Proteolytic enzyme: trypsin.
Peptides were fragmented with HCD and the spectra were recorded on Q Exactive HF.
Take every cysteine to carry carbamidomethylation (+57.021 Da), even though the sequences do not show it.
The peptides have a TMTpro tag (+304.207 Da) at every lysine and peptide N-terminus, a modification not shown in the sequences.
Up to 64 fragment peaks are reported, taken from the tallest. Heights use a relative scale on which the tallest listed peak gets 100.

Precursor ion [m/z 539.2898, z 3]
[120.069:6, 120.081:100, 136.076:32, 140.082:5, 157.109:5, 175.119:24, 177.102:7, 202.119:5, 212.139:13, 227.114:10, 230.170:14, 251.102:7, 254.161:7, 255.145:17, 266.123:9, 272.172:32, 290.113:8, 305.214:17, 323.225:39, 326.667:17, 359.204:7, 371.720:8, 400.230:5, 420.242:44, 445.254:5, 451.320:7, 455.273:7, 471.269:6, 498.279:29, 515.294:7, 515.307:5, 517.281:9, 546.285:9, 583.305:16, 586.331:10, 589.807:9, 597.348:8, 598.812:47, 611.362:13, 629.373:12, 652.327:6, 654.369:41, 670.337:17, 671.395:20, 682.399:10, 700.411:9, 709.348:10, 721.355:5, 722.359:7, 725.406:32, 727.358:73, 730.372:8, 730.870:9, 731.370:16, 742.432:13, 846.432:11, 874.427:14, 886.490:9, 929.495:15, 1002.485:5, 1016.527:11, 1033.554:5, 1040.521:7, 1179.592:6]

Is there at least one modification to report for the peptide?
No, none.

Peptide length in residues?
Peptide length = 12 residues.

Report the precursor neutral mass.
The neutral mass is 1614.848 Da, from (m/z − 1.00728) × 3.

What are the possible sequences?
1) DYSGFAGVSRPR	0.99

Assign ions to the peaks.
175.119 y1, 272.172 y2, 515.307 y4, 671.395 y6, 742.432 y7, 371.720 y7^2, 445.254 y8^2, 1033.554 y10, 517.281 y10^2, 598.812 y11^2, 420.242 b1, 583.305 b2, 670.337 b3, 727.358 b4, 874.427 b5, 1002.485 b7, 157.109 y1-H2O, 254.161 y2-H2O, 255.145 y2-NH3, 498.279 y4-NH3, 597.348 y5-NH3, 654.369 y6-NH3, 725.406 y7-NH3, 929.495 y9-NH3, 1016.527 y10-NH3, 1179.592 y11-NH3, 589.807 y11-H2O^2, 652.327 b3-H2O, 709.348 b4-H2O, 846.432 a5, 251.102 YS internal, 400.230 GVSR internal, 120.081 imm F, 136.076 imm Y, 305.214 tag ion

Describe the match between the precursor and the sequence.
Calc. m/z 539.2886, error +2.3 ppm.

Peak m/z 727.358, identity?
The peak at m/z 727.358 is b4: the first 4 residues (DYSG), charge 1+.